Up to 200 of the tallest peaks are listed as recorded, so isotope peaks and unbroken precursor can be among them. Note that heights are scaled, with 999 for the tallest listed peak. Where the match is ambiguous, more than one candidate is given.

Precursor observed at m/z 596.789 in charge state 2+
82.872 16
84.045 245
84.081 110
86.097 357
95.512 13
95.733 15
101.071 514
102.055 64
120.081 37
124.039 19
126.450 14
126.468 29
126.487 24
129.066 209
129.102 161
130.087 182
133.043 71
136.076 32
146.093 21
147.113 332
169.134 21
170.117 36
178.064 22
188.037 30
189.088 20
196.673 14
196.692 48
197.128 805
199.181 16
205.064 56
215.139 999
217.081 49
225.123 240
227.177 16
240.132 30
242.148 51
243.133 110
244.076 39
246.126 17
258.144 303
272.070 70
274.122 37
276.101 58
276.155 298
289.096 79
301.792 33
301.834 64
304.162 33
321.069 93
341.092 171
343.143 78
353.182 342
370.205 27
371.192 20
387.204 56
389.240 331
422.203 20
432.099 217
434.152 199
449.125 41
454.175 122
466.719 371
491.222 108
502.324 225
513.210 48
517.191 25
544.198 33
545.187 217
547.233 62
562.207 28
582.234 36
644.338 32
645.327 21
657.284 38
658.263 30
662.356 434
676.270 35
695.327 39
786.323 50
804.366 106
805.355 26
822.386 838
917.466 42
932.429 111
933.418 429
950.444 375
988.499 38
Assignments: 84.05 Imm-E-18 | 84.08 Imm-K-17 | 86.10 Imm-L/I | 101.07 Imm-Q | 102.06 a1 | 129.10 y1-18 | 130.09 y1-17 | 133.04 Imm-C(cam) | 147.11 y1 | 199.18 int LL-28 | 215.14 a2 | 225.12 b2-18 | 227.18 int LL | 242.15 int IQ | 243.13 b2 | 246.13 int C[Carbamidomethyl]L-28 | 258.14 y2-18 | 274.12 int C[Carbamidomethyl]L | 276.16 y2 | 289.10 int QC[Carbamidomethyl] | 321.07 int C[Carbamidomethyl]C[Carbamidomethyl] | 353.18 b3-18 | 371.19 b3 | 387.20 int C[Carbamidomethyl]LL | 389.24 y3 | 434.15 int C[Carbamidomethyl]C[Carbamidomethyl]L | 449.13 int QC[Carbamidomethyl]C[Carbamidomethyl] | 466.72 y7-18^2+ | 502.32 y4 | 513.21 b4-18 | 547.23 int C[Carbamidomethyl]C[Carbamidomethyl]LL | 562.21 int IQC[Carbamidomethyl]C[Carbamidomethyl] | 644.34 y5-18 | 645.33 y5-17 | 662.36 y5 | 786.32 b6-18 | 805.36 y6-17 | 822.39 y6 | 932.43 y7-18 | 933.42 y7-17 | 950.44 y7
Call: EIQC[Carbamidomethyl]C[Carbamidomethyl]LLEK (confident)
Mods: carbamidomethylation on C4 and carbamidomethylation on C5
Cleavages seen: 7 of 8
Species: Sordaria macrospora
Measured neutral mass: 1191.563 Da
Order not fixed by the main ion series: E1-I2

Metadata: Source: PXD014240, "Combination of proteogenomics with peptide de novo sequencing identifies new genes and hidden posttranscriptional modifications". Organism of origin: Sordaria macrospora. The sample: strain: R19027 (wild type); genotype: wild type; genome: PRJNA391581; material: mycelium; time: 7 days; medium: BMM liquid medium; method: trypsin digestion, pH 8. The enzyme used for digestion was trypsin.